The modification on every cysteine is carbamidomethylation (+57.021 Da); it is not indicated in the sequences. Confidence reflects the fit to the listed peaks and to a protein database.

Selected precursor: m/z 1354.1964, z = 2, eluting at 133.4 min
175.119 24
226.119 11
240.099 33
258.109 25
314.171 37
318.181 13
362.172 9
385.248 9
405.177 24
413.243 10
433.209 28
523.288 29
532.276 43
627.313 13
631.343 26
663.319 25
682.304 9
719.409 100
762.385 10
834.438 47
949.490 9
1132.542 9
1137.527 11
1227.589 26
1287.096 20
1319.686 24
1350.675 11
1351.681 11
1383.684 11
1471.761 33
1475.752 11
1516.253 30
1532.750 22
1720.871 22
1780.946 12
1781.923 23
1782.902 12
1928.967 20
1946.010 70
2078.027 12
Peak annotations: 523.29 [y(4)]; 719.41 [y(6)]; 834.44 [y(7)]; 1319.69 [y(12)]; 1720.87 [y(17)]; 314.17 [b(3)]; 413.24 [b(4)]; 631.34 [b(6)]; 762.39 [b(7)]; 1928.97 [y(19)-NH3]; 385.25 [a(4)]; 226.12 [PQ internal]; 318.18 [VFA internal]; 362.17 [DVF internal]; 433.21 [DVFA internal]
Peptide call: VVDVFAMPQSGTGVSVEAVDPVFQTK (prob. 90%)
Theoretical neutral mass: 2706.3575 Da
Intensity explained: 43%
Cleavages seen: 9 of 25
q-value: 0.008

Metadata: Digestion: trypsin. The instrument used was Q Exactive.